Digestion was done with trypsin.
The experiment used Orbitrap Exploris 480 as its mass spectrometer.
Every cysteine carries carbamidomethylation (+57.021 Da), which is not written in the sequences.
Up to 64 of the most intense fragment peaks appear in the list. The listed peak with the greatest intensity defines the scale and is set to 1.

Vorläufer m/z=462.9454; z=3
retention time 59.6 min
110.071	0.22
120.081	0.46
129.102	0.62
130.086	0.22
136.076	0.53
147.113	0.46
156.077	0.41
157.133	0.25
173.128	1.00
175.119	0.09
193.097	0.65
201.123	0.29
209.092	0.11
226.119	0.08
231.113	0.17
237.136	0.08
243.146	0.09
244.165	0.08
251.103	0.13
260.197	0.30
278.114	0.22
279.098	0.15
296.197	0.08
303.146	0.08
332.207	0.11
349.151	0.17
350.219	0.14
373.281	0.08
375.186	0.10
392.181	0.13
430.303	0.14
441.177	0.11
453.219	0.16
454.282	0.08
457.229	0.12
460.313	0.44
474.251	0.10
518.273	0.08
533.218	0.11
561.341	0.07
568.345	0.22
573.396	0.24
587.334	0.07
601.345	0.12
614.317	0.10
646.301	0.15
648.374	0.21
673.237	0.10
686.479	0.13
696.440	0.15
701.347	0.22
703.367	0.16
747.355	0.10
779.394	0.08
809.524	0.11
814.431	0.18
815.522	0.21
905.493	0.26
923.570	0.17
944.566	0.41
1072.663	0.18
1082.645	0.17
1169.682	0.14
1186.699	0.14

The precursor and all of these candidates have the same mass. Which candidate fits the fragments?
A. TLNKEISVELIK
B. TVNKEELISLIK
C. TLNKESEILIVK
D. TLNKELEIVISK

Answer: B

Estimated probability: 99%
Fragment matches: 173.128 (a2) | 129.102 (y1-H2O) | 147.113 (y1) | 460.313 (y4) | 944.566 (y8) | 260.197 (y2) | 201.123 (b2) | 573.396 (y5) | 130.086 (y1-NH3) | 701.347 (b6) | 815.522 (y7) | 814.431 (b7) | 1072.663 (y9) | 1169.682 (y10-NH3) | 1186.699 (y10) | 686.479 (y6) | 373.281 (y3)